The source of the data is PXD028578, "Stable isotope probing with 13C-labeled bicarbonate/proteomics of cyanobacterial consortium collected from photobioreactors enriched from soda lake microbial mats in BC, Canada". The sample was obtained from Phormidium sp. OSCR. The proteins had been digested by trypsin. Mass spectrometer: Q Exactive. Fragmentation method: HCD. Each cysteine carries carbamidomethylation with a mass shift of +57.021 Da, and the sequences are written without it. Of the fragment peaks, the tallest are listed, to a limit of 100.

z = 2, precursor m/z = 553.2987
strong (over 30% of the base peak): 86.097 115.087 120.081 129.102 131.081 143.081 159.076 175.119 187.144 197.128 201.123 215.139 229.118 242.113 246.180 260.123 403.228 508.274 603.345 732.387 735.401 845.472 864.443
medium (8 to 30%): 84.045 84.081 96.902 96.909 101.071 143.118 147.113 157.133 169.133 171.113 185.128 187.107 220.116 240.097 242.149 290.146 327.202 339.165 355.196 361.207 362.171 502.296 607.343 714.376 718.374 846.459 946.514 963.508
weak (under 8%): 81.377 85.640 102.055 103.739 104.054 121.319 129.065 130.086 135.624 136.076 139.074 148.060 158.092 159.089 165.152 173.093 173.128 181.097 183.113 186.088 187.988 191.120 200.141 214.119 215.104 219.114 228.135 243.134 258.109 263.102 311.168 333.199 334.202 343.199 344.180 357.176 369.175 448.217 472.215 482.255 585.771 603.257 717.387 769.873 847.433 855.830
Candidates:
* AAVEQVFDVK, 0.99
PTMs: none
Mass error: +1.2 ppm
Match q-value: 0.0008
Observed mass: 1104.583 Da
Residues whose order the peaks leave open: none
Peak labels: 143.081 (b2), 246.180 (y2), 115.087 (a2), 120.081 (immonium F), 864.443 (y7), 735.401 (y6), 129.102 (y1-H2O), 508.274 (y4), 607.343 (y5), 242.149 (b3), 361.207 (y3), 147.113 (y1), 84.045 (immonium E-H2O), 101.071 (immonium Q), 718.374 (y6-NH3), 963.508 (y8), 84.081 (immonium K-NH3), 339.165 (int(VEQ-H2O)), 362.171 (int(VFD)), 130.086 (y1-NH3), 357.176 (int(VEQ)), 102.055 (immonium E), 343.199 (y3-H2O), 717.387 (y6-H2O), 344.180 (y3-NH3), 482.255 (y8++)